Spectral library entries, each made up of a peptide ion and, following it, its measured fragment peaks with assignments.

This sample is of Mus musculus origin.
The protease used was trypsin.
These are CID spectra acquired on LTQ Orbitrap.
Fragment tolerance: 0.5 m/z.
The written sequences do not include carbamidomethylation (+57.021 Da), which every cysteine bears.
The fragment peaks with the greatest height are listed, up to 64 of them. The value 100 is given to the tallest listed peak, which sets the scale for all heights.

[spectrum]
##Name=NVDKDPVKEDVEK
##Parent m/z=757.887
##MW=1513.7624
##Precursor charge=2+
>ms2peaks
457.31 | 9% = b4
490.31 | 10% = y4
497.43 | 9%
498.38 | 9%
554.28 | 9% = b5-H2O
555.38 | 17% = b5-NH3
556.32 | 8% = b5-NH3 isotope
572.35 | 55% = b5
583.53 | 12%
593.88 | 35% = y10++
601.62 | 10%
602.59 | 9%
611.40 | 31%
612.41 | 13%
629.58 | 13%
641.52 | 9%
642.58 | 9%
650.02 | 9%
651.50 | 37% = y11++
652.54 | 10%
659.06 | 20%
660.14 | 9%
668.11 | 31%
676.45 | 8%
684.71 | 15%
685.50 | 9%
694.17 | 35%
695.43 | 10%
700.74 | 9%
704.67 | 10%
712.50 | 14%
713.58 | 18%
722.30 | 13%
724.62 | 8%
729.57 | 9%
730.48 | 20% = y6-NH3
731.44 | 10% = y6-NH3 isotope
733.42 | 8%
738.62 | 9%
739.55 | 78%
740.63 | 66%
741.54 | 17%
745.97 | 10%
747.83 | 51%
748.72 | 100% = precursor-H2O++
749.56 | 88%
801.44 | 26%
802.55 | 13%
925.70 | 9%
943.60 | 85% = y8
944.66 | 25% = y8 isotope
957.56 | 28%
1007.52 | 8% = b9-H2O
1025.54 | 9% = b9
1028.60 | 13%
1029.69 | 10%
1058.65 | 30% = y9
1059.69 | 10% = y9 isotope
1119.39 | 11%
1140.64 | 12% = b10
1186.73 | 9% = y10
1206.64 | 8%
1239.57 | 11% = b11
1368.82 | 11% = b12
Confidence: confident, 99%

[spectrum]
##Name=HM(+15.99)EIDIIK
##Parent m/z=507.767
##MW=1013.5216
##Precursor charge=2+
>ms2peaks
285.28 | 3% = b2
289.17 | 1%
294.21 | 3%
307.29 | 9%
343.37 | 2%
361.25 | 3%
373.44 | 6% = y3
397.49 | 2%
398.31 | 3%
434.40 | 2%
439.53 | 2%
450.20 | 2%
454.62 | 2%
458.59 | 2%
463.50 | 1%
466.58 | 2%
467.41 | 2%
471.10 | 3%
472.19 | 4%
474.98 | 4%
475.86 | 53%
477.11 | 1%
479.12 | 3%
480.45 | 3%
481.31 | 2%
483.64 | 2%
485.05 | 3%
485.86 | 3%
486.58 | 2%
487.44 | 1%
489.18 | 12%
490.16 | 10%
491.32 | 3%
492.22 | 2%
494.00 | 2%
495.28 | 3%
496.30 | 5%
498.52 | 100% = precursor-H2O++
499.28 | 16%
529.30 | 4%
540.20 | 2%
542.44 | 1%
547.38 | 2%
577.30 | 2%
578.36 | 2%
588.88 | 1%
609.66 | 1%
614.60 | 2%
615.60 | 2%
624.33 | 2% = b5-H2O
631.86 | 2%
642.43 | 7% = b5
653.65 | 2%
657.50 | 1%
730.51 | 7% = y6
755.37 | 5% = b6
788.30 | 2%
804.54 | 1%
813.55 | 2%
829.40 | 2%
867.56 | 2%
868.57 | 7% = b7
877.57 | 6% = y7
884.51 | 1%
Confidence: fairly confident, 85%